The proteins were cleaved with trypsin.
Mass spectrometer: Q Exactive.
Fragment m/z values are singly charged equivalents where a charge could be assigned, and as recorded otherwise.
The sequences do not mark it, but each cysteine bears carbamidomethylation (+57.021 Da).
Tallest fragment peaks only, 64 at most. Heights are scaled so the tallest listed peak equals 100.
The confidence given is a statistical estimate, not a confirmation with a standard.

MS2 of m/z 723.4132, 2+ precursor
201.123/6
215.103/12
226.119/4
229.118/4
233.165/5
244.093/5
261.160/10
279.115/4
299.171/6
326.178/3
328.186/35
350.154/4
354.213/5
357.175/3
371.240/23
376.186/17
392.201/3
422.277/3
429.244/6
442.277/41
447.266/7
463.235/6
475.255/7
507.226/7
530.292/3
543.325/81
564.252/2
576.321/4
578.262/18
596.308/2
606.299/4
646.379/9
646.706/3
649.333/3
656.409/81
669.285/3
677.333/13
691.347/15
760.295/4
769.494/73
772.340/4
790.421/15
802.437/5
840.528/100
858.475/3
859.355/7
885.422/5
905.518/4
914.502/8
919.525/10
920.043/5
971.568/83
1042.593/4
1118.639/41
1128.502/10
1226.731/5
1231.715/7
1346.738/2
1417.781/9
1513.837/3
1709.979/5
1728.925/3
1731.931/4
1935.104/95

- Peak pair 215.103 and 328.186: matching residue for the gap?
  The difference is 113.083, which corresponds to leucine or isoleucine (L/I), residue mass 113.084.

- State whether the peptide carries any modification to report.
  No, nothing to report.

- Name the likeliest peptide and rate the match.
  VDLFMALITAPVR
Confidence: secure

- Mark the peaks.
  371.24 = y3 +PVR, 442.28 = y4 +A, 543.33 = y5 +T, 656.41 = y6 +I, 769.49 = y7 +L, 840.53 = y8 +A, 971.57 = y9 +M, 1118.64 = y10 +F, 1231.72 = y11 +L, 1346.74 = y12 +D, 215.10 = b2 +VD, 328.19 = b3 +L, 475.26 = b4 +F, 606.30 = b5 +M, 677.33 = b6 +A, 790.42 = b7 +L, 354.21 = y3-NH3, 649.33 = a6, 201.12 = DL-CO internal, 229.12 = DL internal, 233.17 = LF-CO internal, 261.16 = LF internal, 279.12 = FM internal, 350.15 = FMA internal, 376.19 = DLF internal, 392.20 = LFM internal, 463.24 = LFMA internal, 507.23 = DLFM internal